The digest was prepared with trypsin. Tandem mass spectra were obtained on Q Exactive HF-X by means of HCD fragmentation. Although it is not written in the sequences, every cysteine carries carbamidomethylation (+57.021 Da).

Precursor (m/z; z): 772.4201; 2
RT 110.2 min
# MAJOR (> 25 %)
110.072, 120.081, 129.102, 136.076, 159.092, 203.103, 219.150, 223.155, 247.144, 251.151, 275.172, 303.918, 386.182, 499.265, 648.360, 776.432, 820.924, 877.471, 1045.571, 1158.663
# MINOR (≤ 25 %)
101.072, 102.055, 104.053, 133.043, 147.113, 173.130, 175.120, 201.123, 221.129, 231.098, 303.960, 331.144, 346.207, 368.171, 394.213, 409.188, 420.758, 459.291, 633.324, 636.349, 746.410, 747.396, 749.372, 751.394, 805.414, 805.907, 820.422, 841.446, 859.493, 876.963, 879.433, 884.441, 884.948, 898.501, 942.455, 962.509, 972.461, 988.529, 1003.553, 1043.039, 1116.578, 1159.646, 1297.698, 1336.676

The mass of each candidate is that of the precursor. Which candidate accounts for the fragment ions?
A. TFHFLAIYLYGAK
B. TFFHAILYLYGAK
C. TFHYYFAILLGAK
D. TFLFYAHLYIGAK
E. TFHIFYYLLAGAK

Answer: E, TFHIFYYLLAGAK.

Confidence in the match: secure, 99%
Identified fragments:
m/z 147.113: y1
m/z 275.172: y3
m/z 346.207: y4
m/z 459.291: y5
m/z 898.501: y8
m/z 1045.571: y9
m/z 1158.663: y10
m/z 648.360: y11^2
m/z 386.182: b3
m/z 499.265: b4
m/z 972.461: b7
m/z 129.102: y1-H2O
m/z 201.123: y2-NH3
m/z 368.171: b3-H2O
m/z 221.129: a2
m/z 110.072: immonium H
m/z 120.081: immonium F
m/z 136.076: immonium Y